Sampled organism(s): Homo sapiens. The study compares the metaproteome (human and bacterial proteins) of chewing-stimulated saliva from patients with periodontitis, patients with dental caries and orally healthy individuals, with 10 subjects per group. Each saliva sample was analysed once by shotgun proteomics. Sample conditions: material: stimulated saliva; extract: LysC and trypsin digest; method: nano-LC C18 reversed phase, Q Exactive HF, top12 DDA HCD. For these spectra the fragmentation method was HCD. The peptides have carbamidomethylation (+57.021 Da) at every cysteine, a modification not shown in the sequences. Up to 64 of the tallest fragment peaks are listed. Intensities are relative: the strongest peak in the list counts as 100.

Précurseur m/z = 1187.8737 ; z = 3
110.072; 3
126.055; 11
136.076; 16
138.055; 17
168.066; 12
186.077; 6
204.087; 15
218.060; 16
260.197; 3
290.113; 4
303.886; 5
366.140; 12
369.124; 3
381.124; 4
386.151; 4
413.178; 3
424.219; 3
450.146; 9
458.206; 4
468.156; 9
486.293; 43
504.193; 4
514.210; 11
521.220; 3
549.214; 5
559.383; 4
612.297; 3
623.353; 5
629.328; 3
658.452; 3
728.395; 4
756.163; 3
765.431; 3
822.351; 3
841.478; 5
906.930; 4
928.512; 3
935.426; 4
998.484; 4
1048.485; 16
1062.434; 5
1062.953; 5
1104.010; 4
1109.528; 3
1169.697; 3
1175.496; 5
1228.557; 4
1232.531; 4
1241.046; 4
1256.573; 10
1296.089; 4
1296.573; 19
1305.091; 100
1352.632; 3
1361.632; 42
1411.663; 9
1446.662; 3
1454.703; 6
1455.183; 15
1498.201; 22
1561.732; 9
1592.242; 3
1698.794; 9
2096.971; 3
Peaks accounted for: 260.197 is y2, 486.293 is y4, 623.353 is y5, 765.431 is y7, 1561.732 is y14, 1698.794 is y15, 906.930 is y16 2+, 1048.485 is y18 2+, 1256.573 is y22 2+, 1305.091 is y23 2+, 1361.632 is y24 2+, 1498.201 is y27 2+, 218.060 is b2, 381.124 is b3, 468.156 is b4, 1104.010 is y19-NH3 2+, 1296.089 is y23-H2O 2+, 1296.573 is y23-NH3 2+, 1352.632 is y24-H2O 2+, 450.146 is b4-H2O, 549.214 is b5-H2O, 822.351 is b8-H2O, 935.426 is b9-H2O, 386.151 is int PGCA, 514.210 is int PGCAQ, 110.072 is imm H, 136.076 is imm Y
Proposed peptides: {"GCYSVSSVLPGCAQPWNHGETFTCTAAHPELK": "almost certain"}
Formula: C154H229N43O49S3 | Monoisotopic mass: 3560.5911 Da | Error: +2.3 ppm | Intensity explained: 65% | Cleavages seen: 15 of 31 | Measured neutral mass: 3560.599 Da | Stretches of unproven order: G1-C2, S6-V8, G11-Q14, P15-W16, G19-T25, P29-E30, L31-K32